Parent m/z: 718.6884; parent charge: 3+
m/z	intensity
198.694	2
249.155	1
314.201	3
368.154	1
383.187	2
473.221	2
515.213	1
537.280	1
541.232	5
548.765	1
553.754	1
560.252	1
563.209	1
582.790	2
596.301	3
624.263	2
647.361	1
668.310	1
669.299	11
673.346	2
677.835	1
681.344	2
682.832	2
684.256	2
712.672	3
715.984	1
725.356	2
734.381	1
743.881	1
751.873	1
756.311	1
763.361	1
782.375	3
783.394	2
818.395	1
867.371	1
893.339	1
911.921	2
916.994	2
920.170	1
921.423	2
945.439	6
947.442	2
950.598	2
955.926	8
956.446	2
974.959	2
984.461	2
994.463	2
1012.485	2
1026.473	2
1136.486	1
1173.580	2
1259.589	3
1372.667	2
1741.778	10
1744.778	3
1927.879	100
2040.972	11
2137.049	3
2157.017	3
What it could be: {"IQGQNKEM(ox)LAAAC(cam)QMFLGK": "tentative, 60%", "another sequence or form": "tentative, 40%"}
Neutral mass: 2153.043 Da
Peak annotations:
b8++ 473.221
y10++ 548.765
p-H2O+++ 712.672
b8 945.439
y18-NH3++ 1012.485
y18 2040.972

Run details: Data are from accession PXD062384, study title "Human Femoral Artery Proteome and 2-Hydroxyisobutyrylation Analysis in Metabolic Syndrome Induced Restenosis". The origin of the sample is Homo sapiens. The study examines how metabolic syndrome relates to restenosis after stenting in peripheral arterial disease, profiling the proteome and lysine 2-hydroxyisobutyrylation (Khib) in human femoral artery tissue. Whole-proteome and Khib-modified peptide analyses were performed on restenotic vessels from patients with and without metabolic syndrome. The digestion used trypsin. MS used: timsTOF Pro. Processing: isotope clusters collapsed and converted to charge 1; other peaks left as measured.